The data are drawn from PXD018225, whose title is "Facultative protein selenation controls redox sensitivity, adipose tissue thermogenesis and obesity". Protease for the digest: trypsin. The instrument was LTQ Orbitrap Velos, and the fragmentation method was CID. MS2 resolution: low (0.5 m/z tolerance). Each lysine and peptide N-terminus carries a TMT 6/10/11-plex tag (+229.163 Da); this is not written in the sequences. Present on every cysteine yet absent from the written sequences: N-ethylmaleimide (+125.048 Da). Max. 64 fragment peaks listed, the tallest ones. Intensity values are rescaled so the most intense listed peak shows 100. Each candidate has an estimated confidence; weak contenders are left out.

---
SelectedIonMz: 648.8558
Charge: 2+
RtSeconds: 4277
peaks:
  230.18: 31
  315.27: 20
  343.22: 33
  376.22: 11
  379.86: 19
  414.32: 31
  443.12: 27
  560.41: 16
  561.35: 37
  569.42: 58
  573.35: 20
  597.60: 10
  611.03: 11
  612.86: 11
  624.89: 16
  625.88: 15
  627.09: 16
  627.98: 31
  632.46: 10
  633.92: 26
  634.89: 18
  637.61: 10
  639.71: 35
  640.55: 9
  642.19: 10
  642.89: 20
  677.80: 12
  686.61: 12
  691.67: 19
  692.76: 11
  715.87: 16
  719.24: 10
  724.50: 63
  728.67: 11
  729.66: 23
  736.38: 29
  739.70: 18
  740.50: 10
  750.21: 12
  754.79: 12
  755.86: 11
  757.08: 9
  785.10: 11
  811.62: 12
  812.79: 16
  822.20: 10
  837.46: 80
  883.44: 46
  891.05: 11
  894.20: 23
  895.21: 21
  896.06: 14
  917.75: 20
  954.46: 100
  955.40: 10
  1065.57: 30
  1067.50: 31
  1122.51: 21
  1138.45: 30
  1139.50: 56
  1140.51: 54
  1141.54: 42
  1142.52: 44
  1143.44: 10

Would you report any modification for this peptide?
No.

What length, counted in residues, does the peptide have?
Residues: 8.

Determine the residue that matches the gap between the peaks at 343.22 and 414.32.
Subtraction gives 71.10, which matches the residue mass of alanine (A) (71.04).

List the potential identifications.
  LAFYLCGR, probability 0.99

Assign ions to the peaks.
954.46 [y7+] | 837.46 [b5+] | 724.50 [b4+] | 883.44 [y6+] | 561.35 [b3+] | 639.71 [precursor-H2O++] | 343.22 [b1+] | 414.32 [b2+] | 1065.57 [b6+] | 736.38 [y5+] | 1122.51 [b7+] | 315.27 [a1+] | 573.35 [y4+] | 955.40 [y7+ M+1]

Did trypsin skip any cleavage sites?
Zero missed sites.